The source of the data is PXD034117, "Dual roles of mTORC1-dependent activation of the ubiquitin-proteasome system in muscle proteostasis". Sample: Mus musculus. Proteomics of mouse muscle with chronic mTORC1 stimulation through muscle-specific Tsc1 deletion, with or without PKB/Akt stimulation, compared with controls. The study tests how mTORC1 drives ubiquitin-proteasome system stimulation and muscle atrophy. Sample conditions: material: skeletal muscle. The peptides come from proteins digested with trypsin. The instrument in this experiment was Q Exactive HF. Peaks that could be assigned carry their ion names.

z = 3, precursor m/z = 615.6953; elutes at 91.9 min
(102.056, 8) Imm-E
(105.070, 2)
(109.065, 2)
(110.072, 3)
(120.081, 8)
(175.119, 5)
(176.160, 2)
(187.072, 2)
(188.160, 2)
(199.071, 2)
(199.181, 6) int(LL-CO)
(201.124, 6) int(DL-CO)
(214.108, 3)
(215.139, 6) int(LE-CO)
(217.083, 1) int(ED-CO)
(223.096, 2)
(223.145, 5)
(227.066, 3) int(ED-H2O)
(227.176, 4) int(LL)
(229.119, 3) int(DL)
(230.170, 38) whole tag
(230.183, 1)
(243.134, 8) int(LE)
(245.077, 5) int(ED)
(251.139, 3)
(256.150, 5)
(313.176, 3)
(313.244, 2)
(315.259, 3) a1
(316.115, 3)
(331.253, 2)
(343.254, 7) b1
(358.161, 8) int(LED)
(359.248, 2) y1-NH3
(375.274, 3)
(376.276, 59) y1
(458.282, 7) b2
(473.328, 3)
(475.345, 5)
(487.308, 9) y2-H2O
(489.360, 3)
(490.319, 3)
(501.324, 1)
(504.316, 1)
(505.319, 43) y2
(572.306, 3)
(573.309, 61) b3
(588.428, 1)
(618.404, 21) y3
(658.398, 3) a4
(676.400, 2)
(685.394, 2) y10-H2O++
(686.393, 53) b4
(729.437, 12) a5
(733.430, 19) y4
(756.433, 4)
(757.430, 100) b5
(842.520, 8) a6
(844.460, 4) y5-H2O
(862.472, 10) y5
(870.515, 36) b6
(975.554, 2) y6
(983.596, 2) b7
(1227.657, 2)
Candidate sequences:
#1 [TMT6plex]-LDDLALLEDLEK[TMT6plex]: very strong
PTMs: a TMT 6/10/11-plex tag on the N-terminus and a TMT 6/10/11-plex tag on K12
Elemental formula: C77[13C]8H143N15[15N]2O27
Error: +5.0 ppm
Backbone bonds with an ion: 11 of 11
Observed mass: 1844.064 Da
Order not fixed by the main ion series: none